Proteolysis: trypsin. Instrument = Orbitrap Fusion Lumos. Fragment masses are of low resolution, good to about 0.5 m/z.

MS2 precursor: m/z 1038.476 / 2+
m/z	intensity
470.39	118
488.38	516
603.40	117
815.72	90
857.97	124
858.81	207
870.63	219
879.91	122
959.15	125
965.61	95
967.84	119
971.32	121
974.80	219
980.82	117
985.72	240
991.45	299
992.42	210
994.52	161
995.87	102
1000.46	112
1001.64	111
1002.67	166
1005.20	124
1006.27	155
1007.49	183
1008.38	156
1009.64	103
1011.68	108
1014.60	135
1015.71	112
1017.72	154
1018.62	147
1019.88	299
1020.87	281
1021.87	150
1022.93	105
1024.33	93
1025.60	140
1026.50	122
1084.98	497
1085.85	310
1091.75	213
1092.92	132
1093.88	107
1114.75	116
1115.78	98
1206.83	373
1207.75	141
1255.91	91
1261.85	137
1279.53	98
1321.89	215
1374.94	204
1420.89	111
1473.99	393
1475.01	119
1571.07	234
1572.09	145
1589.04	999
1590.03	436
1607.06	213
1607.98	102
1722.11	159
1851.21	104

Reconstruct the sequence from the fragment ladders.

The 2+ precursor ion, m/z 1038.476, has neutral mass 2074.937 Da.

Start at 19.018 (water plus a proton) and follow the y series from the C-terminus:
y 488.38: +469.36 = unidentified residues
y 603.40: +115.02 = D
y 815.72: +212.32 = a gap that could be D + P, or L/I + V
y 1091.75: +276.03 = a gap that could be E + F, or E + M(+15.99), or L/I + Y
y 1206.83: +115.08 = D
y 1321.89: +115.06 = D
y 1420.89: +99.00 = V
y 1607.06: +186.17 = W
y 1722.11: +115.05 = D
y 1851.21: +129.10 = E
The whole peptide (MH+) lies 224.73 above the last y ion, matching a gap that could be K/Q + P

b ions, from the N-terminus, starting at a proton (1.007):
b 470.39: +469.38 = unidentified residues
b 870.63: +400.24 = unidentified residues
b 985.72: +115.09 = D
b 1114.75: +129.03 = E
b 1261.85: +147.10 = F
b 1374.94: +113.09 = L/I
b 1473.99: +99.05 = V
b 1589.04: +115.05 = D
MH+ - H2O - last b ion: 468.89 = unidentified residues

Combined: [224.73 Da]EDWVDDEFLVD[469.36 Da]. These steps give only the mass of each gap. Mass does not tell L from I, so L stands for either.

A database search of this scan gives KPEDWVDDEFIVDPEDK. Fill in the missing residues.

224.73: KP, 225.148 by calculation
469.36: PEDK, 469.217 by calculation
Its calculated mass is 2074.937 Da, and the precursor gives 2074.937.

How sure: 99%
Peak identities: b4 (470.39), y4 (488.38), y5 (603.40), y7 (815.72), b7 (870.63), y16 2+ (974.80), b8 (985.72), y9 (1091.75), y9 iso1 (1092.92), b9 (1114.75), b9 iso1 (1115.78), y10 (1206.83), y10 iso1 (1207.75), b10 (1261.85), y11 (1321.89), b11 (1374.94), y12 (1420.89), b12 (1473.99), b12 iso1 (1475.01), b13-H2O (1571.07), b13-H2O iso1 (1572.09), b13 (1589.04), b13 iso1 (1590.03), y13 (1607.06), y13 iso1 (1607.98), y14 (1722.11), y15 (1851.21)